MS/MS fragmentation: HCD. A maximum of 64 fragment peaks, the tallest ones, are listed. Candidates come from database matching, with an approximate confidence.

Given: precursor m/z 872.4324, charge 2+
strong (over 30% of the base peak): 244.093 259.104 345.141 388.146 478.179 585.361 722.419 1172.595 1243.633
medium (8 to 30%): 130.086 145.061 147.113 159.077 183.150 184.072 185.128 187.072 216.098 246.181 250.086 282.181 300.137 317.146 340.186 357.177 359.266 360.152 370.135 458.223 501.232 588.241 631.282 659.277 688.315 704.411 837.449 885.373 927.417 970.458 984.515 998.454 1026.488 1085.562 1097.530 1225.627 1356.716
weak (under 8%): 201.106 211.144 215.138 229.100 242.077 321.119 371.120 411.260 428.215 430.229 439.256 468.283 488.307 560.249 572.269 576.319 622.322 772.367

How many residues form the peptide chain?
16 residues long.

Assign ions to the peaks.
| m/z | ion |
|---|---|
| 147.113 | y1 |
| 246.181 | y2 |
| 359.266 | y3 |
| 488.307 | y4 |
| 585.361 | y5 |
| 722.419 | y6 |
| 837.449 | y7 |
| 984.515 | y8 |
| 1085.562 | y9 |
| 1172.595 | y10 |
| 1243.633 | y11 |
| 622.322 | y11(2+) |
| 1356.716 | y12 |
| 145.061 | b1 |
| 259.104 | b3 |
| 388.146 | b4 |
| 501.232 | b5 |
| 572.269 | b6 |
| 130.086 | y1-NH3 |
| 704.411 | y6-H2O |
| 1225.627 | y11-H2O |
| 184.072 | b2-H2O |
| 370.135 | b4-H2O |
| 360.152 | a4 |
| 159.077 | AS internal |
| 185.128 | IA internal |
| 187.072 | GE internal |
| 244.093 | GGE internal |
| 340.186 | PEL internal |
| 357.177 | GGEI internal |
| 439.256 | PELV internal |

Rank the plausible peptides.
[Carbamyl]-TGGEIASTFDHPELVK - 99%

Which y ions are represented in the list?
y1, y2, y3, y4, y5, y6, y7, y8, y9, y10, y11 and y12.

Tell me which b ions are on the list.
b1, b3, b4, b5 and b6.

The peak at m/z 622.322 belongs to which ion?
m/z 622.322 is identified as y11(2+), representing the last 11 residues (ASTFDHPELVK), charge 2+.